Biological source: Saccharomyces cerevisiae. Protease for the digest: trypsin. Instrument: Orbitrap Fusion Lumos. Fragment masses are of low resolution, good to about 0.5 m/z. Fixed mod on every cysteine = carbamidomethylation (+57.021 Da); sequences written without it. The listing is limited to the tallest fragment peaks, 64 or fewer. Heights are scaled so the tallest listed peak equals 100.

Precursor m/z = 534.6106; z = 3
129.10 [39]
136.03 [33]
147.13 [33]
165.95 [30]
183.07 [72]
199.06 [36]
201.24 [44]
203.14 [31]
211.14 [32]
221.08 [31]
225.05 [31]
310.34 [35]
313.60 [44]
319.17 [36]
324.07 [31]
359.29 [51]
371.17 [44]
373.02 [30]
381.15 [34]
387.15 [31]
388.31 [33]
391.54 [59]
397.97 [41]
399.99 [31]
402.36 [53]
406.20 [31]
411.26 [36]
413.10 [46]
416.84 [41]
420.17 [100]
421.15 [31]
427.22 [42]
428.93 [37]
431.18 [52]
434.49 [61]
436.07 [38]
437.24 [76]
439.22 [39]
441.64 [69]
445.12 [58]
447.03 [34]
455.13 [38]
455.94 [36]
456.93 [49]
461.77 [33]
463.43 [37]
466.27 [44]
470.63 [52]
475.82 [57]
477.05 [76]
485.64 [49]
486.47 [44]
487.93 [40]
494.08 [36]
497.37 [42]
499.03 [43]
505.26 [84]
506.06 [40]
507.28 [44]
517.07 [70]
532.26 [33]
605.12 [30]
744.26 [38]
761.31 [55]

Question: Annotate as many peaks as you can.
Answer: 147.13 y1, 319.17 y3, 420.17 y4, 761.31 y7, 381.15 y7²⁺, 203.14 b2, 532.26 b5, 431.18 b4 or y8²⁺

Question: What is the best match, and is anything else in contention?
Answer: SDEVTPLVQNVTGDK [0.99]

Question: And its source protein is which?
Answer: Threonine synthase (THR4, P16120), residues 93 to 107.

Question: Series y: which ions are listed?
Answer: y1, y3, y4 and y7.